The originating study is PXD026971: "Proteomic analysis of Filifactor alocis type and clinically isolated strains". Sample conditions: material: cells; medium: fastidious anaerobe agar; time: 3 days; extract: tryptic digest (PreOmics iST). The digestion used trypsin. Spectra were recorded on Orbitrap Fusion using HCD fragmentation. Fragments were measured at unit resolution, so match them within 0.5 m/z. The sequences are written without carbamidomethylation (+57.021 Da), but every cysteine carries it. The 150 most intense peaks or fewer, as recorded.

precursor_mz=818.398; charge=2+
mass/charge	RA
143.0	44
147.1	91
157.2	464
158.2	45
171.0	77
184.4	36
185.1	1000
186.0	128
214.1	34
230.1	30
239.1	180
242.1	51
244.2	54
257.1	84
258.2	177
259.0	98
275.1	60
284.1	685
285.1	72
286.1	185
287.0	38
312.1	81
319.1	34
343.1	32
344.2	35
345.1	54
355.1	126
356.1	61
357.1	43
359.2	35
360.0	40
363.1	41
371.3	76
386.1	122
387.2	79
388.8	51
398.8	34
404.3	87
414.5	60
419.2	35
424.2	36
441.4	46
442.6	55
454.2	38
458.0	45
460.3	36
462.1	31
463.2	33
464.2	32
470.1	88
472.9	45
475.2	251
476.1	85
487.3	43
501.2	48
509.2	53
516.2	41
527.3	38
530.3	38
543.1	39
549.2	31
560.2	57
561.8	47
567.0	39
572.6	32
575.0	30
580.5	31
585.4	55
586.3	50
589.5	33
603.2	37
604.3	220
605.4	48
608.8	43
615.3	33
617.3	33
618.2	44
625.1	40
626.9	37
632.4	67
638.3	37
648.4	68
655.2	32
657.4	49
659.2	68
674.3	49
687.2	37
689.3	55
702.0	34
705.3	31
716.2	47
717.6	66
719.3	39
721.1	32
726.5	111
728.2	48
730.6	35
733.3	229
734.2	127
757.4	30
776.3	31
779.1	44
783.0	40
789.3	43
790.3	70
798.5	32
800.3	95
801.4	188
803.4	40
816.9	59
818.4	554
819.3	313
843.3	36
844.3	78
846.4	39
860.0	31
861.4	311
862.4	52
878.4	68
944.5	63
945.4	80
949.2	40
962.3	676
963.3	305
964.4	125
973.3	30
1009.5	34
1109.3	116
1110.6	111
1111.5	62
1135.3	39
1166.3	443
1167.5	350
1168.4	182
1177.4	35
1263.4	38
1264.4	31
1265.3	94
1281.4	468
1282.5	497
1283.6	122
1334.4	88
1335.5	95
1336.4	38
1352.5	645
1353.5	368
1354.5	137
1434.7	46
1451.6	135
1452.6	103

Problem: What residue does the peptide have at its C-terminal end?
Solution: Residue: lysine (K).

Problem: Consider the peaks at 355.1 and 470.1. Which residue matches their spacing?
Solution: The peaks are 115.0 apart, matching aspartate (D) with residue mass 115.0.

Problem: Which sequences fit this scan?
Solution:
#1 ALVADGFTQEEAEQK [99%]

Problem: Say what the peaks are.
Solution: 147.1: y1, 275.1: y2, 404.3: y3, 475.2: y4, 604.3: y5, 733.3: y6, 861.4: y7, 962.3: y8, 1109.3: y9, 1166.3: y10, 1281.4: y11, 1352.5: y12, 1451.6: y13, 726.5: y13++, 185.1: b2, 284.1: b3, 355.1: b4, 470.1: b5, 527.3: b6, 674.3: b7, 257.1: y2-H2O, 258.2: y2-NH3, 386.1: y3-H2O, 844.3: y7-NH3, 945.4: y8-NH3, 1335.5: y12-NH3, 509.2: b6-H2O, 757.4: b8-H2O, 157.2: a2, 476.1: y4 13C, 605.4: y5 13C, 734.2: y6 13C, 862.4: y7 13C, 963.3: y8 13C, 1167.5: y10 13C, 1336.4: y12-NH3 13C, 1353.5: y12 13C, 1452.6: y13 13C

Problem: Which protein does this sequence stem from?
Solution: Penicillin-binding protein 1A (HMPREF0389_01514, D6GTS5), residues 330 to 344.